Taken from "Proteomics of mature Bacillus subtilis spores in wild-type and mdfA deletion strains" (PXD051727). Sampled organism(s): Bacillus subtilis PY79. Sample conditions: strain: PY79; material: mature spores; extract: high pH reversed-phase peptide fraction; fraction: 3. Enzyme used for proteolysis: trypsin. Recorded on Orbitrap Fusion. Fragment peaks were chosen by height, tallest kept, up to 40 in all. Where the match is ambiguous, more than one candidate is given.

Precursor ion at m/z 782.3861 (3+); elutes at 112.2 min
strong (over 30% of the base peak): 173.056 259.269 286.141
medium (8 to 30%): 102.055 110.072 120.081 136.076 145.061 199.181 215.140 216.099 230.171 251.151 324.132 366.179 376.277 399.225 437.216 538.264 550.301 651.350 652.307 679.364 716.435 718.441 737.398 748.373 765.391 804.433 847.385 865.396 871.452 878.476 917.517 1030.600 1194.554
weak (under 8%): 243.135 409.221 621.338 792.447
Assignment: [TMT6plex]-GM[Oxidation]SQDTITDLATEIGSYLAN
Chance of being right: 0.60
Peak labels: 865.396 b6, 102.055 imm. E, 230.171 cleaved tag, 136.076 imm. Y, 847.385 b6-H2O, 737.398 y7, 1194.554 b9